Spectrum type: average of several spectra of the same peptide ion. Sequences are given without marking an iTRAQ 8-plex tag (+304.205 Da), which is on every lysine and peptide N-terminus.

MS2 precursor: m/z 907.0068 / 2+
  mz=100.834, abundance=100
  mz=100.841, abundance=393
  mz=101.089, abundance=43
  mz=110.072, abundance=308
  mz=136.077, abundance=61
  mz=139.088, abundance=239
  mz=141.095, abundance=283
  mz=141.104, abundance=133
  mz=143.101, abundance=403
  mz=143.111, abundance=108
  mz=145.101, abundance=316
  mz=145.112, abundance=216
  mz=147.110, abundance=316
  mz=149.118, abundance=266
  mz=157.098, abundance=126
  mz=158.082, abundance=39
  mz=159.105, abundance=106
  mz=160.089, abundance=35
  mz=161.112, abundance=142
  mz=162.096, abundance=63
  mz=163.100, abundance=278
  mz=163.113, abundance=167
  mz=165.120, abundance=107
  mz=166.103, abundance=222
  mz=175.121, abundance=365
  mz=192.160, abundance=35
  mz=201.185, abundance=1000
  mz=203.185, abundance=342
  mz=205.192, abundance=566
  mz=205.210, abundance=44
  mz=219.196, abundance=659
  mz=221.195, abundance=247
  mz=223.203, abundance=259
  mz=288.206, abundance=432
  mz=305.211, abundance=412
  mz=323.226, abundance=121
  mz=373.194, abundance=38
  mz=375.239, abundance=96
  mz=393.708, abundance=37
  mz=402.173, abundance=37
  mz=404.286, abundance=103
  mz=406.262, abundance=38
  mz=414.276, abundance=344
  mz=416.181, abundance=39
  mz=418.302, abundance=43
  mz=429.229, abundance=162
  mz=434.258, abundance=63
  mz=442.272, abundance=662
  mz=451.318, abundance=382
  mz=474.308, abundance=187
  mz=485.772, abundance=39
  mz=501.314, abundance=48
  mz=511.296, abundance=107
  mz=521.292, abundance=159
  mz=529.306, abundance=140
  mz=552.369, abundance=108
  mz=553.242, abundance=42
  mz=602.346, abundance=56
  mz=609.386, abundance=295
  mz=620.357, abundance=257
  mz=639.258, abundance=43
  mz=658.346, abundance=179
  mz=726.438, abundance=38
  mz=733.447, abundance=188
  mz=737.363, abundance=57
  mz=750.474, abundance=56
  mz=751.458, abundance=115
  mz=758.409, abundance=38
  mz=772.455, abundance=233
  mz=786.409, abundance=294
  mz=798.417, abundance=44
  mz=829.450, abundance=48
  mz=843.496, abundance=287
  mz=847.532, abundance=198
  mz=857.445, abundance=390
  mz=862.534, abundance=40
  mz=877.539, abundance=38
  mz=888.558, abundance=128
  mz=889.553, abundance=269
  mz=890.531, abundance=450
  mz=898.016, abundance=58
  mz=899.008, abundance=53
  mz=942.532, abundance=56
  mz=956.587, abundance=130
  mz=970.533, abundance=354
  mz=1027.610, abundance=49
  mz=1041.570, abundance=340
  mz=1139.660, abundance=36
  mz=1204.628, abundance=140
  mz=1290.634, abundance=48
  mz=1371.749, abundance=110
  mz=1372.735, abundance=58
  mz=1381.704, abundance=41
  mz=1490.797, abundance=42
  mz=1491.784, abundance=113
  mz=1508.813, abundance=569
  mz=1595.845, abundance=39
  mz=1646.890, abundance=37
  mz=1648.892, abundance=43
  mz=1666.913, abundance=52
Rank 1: HSEQAIAYGTK - 99%
Chemical formula: C66[13C]14H129N21[15N]2O24; Calculated mass: 1811.9991 Da; Bond coverage: 10 of 10; From protein: Succinate--CoA ligase [ADP-forming] subunit alpha (sucD, P0AGE9); Location: 24-34
Labelled peaks:
| m/z | ion |
|---|---|
| 451.318 | y1 |
| 552.369 | y2 |
| 609.386 | y3 |
| 772.455 | y4 |
| 843.496 | y5 |
| 956.587 | y6 |
| 1027.610 | y7 |
| 1371.749 | y10 |
| 442.272 | b1 |
| 529.306 | b2 |
| 658.346 | b3 |
| 786.409 | b4 |
| 857.445 | b5 |
| 429.229 | b5^2 |
| 970.533 | b6 |
| 485.772 | b6^2 |
| 1041.570 | b7 |
| 521.292 | b7^2 |
| 1204.628 | b8 |
| 511.296 | b2-18 |
| 414.276 | a1 |
| 501.314 | a2 |
| 758.409 | a4 |
| 829.450 | a5 |
| 942.532 | a6 |
| 898.016 | prec-18^2 |
| 416.181 | internal SEQA |
| 110.072 | immonium H |
| 136.077 | immonium Y |
| 305.211 | tag ion |
| 1372.735 | y10 isotope |

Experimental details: Sample from Escherichia coli. Fragmentation mode: HCD.